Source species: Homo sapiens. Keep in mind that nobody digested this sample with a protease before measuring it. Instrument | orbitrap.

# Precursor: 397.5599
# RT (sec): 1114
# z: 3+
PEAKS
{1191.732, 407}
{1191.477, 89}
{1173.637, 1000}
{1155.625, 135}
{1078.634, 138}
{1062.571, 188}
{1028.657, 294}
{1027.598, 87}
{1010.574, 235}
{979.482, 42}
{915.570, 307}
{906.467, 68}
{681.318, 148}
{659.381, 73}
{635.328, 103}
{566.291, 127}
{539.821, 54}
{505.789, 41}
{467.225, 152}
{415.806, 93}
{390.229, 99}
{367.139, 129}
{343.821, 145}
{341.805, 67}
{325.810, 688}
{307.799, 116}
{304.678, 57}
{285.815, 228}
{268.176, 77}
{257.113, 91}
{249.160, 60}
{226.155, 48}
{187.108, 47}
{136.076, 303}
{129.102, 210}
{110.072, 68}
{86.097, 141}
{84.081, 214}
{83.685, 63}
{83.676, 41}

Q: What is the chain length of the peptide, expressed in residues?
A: 9 residues.

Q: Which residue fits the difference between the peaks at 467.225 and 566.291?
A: The gap comes to 99.066. The residue that fits is valine (V), residue mass 99.068.

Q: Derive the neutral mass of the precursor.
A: 1189.658 Da, from (m/z − 1.00728) × 3.

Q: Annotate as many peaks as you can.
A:
467.225 y3
566.291 y4
681.318 y5
906.467 y7
1062.571 y8
268.176 b2-NH3
304.678 b5-NH3^2+
84.081 imm K-NH3
136.076 imm Y

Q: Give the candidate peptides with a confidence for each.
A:
1. KRPKDVERY (confidence 0.99)

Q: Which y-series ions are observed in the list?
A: y3, y4, y5, y7 and y8.